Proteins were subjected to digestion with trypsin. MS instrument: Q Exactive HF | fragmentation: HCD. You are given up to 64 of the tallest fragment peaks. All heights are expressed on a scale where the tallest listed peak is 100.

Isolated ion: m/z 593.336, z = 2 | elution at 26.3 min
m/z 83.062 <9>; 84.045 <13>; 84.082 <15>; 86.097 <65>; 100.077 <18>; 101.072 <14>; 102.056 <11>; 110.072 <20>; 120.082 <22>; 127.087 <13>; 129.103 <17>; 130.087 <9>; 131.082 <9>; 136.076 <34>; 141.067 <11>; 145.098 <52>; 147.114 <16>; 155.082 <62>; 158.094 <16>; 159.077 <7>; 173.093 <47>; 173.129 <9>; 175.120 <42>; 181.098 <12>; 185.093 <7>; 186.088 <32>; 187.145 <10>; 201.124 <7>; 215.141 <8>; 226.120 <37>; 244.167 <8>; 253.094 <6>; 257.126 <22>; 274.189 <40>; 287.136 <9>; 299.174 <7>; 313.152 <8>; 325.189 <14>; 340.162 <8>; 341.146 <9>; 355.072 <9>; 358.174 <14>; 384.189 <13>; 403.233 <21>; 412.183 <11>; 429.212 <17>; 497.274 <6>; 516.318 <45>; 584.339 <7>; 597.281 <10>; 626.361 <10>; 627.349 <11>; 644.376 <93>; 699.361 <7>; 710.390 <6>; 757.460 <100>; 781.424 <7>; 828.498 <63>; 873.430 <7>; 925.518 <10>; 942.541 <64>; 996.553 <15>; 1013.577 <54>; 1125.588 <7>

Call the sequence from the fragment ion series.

The 2+ precursor ion, m/z 593.336, has neutral mass 1184.657 Da.

y ladder as read from the C-terminus, with water plus a proton (19.018) as the base:
y1 175.120: +156.102 = R
y2 274.189: +99.069 = V
y3 403.233: +129.044 = E
y4 516.318: +113.085 = L/I
y5 644.376: +128.058 = Q
y6 757.460: +113.084 = L/I
y7 828.498: +71.038 = A
y8 942.541: +114.043 = N
y9 1013.577: +71.036 = A
Subtract the last y ion from the whole peptide (MH+): 172.09 = a gap, perhaps A + T

With a proton (1.007) as the starting point, the b ladder from the N-terminus reads:
b2 173.093: +172.086 = a gap, perhaps A + T
b4 358.174: +185.081 = a gap, perhaps A + N, or G + Q
b5 429.212: +71.038 = A

Partial sequence: {172.086}ANALQLEVR. Any L could be I.

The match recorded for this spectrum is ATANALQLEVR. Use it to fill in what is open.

- AT: calculated 172.085, observed 172.086
Peptide mass: 1184.651 Da (calculated).

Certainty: near certain, 99%
Interpreted peaks: 175.120 y1 | 274.189 y2 | 403.233 y3 | 516.318 y4 | 644.376 y5 | 757.460 y6 | 828.498 y7 | 942.541 y8 | 1013.577 y9 | 173.093 b2 | 358.174 b4 | 429.212 b5 | 158.094 y1-NH3 | 626.361 y5-H2O | 627.349 y5-NH3 | 925.518 y8-NH3 | 996.553 y9-NH3 | 155.082 b2-H2O | 226.120 b3-H2O | 340.162 b4-H2O | 341.146 b4-NH3 | 412.183 b5-NH3 | 145.098 a2 | 186.088 int. AN | 257.126 int. ANA | 287.136 int. TAN | 299.174 int. NAL | 84.045 immonium E-H2O | 86.097 immonium L/I | 101.072 immonium Q | 102.056 immonium E